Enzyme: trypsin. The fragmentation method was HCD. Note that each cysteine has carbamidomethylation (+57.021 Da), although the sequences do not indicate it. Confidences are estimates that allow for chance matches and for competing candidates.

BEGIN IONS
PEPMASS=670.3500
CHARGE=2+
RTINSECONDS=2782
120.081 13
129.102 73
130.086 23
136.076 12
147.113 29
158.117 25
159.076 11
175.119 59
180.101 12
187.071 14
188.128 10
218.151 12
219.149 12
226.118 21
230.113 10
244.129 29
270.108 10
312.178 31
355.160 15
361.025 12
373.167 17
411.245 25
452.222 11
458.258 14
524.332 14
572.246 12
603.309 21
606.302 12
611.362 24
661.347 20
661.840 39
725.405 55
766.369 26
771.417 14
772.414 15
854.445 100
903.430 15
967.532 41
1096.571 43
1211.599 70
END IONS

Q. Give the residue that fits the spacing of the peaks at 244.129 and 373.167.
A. Between the peaks lies a gap of 129.038, matching glutamate (E), for which the residue mass is 129.043.

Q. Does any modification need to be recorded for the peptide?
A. None to report.

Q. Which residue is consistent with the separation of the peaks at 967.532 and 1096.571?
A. They sit 129.039 apart, and that matches glutamate (E) (residue mass 129.043).

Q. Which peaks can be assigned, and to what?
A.
y1: 175.12
b2-H2O: 226.12
b2: 244.13
y2: 312.18
b3-H2O: 355.16
b3: 373.17
y3: 411.25
y4: 524.33
y10(2+): 606.30
y5: 611.36
precursor-H2O(2+): 661.35
precursor-NH3(2+): 661.84
y6: 725.41
y7: 854.45
y8: 967.53
y9: 1096.57
y10: 1211.60

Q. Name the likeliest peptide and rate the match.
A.
- KDEIENSIVHR | secure